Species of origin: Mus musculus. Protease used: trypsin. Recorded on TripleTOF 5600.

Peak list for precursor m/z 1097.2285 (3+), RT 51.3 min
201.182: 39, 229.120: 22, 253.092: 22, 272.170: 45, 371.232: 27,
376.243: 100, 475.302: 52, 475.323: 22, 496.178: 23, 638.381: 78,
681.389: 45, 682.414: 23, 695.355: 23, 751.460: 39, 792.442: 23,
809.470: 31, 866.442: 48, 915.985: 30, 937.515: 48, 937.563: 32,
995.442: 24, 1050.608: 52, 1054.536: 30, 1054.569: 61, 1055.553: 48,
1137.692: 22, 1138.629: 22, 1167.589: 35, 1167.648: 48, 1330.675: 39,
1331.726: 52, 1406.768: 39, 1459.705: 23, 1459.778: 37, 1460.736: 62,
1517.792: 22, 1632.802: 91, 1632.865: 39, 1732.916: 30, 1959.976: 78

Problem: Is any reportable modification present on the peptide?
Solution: Yes, it has an iTRAQ 8-plex tag on the N-terminus.

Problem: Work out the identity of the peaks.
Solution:
272.170 → y2 +PR
371.232 → y3 +V
681.389 → y6 +PNV
809.470 → y7 +Q
1054.536 → y9 +MN
1167.648 → y10 +I
1330.675 → y11 +Y
1459.705 → y12 +E
376.243 → b1 +[iTRAQ8plex]-A
475.323 → b2 +V
638.381 → b3 +Y
751.460 → b4 +L
937.515 → b6 +GE
1050.608 → b7 +L
695.355 → b10++ +SHD
1517.792 → b11 +Q
1632.802 → b12 +D
866.442 → b13++ +V
915.985 → b14++ +V
1959.976 → b15 +E
792.442 → y7-NH3
253.092 → int HD
496.178 → int HDQD

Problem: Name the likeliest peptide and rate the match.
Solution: [iTRAQ8plex]-AVYLGELSHDQDVVEYIMNQPNVVPR - 99%

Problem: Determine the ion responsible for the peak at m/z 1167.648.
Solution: The ion at m/z 1167.648 is y10, corresponding to the last 10 residues (IMNQPNVVPR), charge 1+.

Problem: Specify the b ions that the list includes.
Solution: b1, b2, b3, b4, b6, b7, b10, b11, b12, b13, b14 and b15.